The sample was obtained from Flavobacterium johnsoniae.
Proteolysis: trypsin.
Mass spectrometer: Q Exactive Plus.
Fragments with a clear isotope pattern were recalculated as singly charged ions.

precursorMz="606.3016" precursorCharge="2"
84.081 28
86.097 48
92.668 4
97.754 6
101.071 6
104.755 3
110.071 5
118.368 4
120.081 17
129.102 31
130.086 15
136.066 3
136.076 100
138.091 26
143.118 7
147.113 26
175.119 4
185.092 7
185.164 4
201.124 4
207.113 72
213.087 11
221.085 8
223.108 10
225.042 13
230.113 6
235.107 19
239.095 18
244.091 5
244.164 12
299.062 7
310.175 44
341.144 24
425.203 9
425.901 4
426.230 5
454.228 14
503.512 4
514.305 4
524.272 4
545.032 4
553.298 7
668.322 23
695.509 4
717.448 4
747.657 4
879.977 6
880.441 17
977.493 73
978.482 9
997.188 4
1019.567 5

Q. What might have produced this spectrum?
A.
1. AYPDQIVDYK: 99%

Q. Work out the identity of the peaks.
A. 84.081 -> imm K-NH3 | 86.097 -> imm L/I | 101.071 -> imm Q | 129.102 -> y1-H2O | 130.086 -> y1-NH3 | 136.076 -> imm Y | 147.113 -> y1 | 185.092 -> int PD-CO | 207.113 -> a2 | 213.087 -> int PD | 235.107 -> b2 | 244.091 -> int DQ | 310.175 -> y2 | 341.144 -> int PDQ | 425.203 -> y3 | 454.228 -> int PDQI | 524.272 -> y4 | 553.298 -> int PDQIV | 668.322 -> int PDQIVD | 880.441 -> y7 | 977.493 -> y8

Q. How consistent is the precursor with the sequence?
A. The m/z calculates to 606.3008, so the error is +1.4 ppm.

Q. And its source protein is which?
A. Peptidase M15C domain-containing protein (Fjoh_2886, A5FFV9), residues 29 to 38.